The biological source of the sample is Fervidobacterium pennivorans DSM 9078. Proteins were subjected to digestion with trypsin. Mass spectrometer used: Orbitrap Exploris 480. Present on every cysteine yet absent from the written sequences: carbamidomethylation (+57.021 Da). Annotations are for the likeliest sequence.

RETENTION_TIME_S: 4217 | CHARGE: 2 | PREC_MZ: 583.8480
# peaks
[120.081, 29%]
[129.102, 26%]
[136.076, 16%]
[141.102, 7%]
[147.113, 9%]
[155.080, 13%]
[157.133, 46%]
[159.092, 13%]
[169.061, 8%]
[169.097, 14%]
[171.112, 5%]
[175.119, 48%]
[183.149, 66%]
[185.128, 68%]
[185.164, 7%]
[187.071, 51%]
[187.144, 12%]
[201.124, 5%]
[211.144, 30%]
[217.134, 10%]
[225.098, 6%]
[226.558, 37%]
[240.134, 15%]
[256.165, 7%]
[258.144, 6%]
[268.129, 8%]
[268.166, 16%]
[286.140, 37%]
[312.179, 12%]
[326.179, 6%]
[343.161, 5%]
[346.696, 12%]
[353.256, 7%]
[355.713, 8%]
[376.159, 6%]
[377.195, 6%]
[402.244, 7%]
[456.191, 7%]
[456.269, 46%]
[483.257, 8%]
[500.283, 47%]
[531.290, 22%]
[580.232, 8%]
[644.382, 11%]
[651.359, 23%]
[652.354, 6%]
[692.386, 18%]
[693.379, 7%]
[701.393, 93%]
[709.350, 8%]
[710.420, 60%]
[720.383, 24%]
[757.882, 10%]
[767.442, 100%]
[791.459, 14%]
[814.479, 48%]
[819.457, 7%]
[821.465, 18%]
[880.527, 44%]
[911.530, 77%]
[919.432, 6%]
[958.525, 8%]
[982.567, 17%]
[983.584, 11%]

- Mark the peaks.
  175.119: y1 +R, 402.244: y3 +IN, 531.290: y4 +E, 701.393: y6 +GI, 814.479: y7 +L, 911.530: y8 +P, 456.269: y8(2+), 982.567: y9 +A, 185.128: b2 +AL, 256.165: b3 +A, 157.133: a2, 268.166: internal PLG

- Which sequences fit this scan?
  ALAPLGIEINR, near certain
Looks chimeric with: EGVLGPIPIDR, charge 2, m/z 583.33; its peaks: 187.071: b2, 286.140: b3, 500.283: y4, 710.420: y6, 767.442: y7, 880.527: y8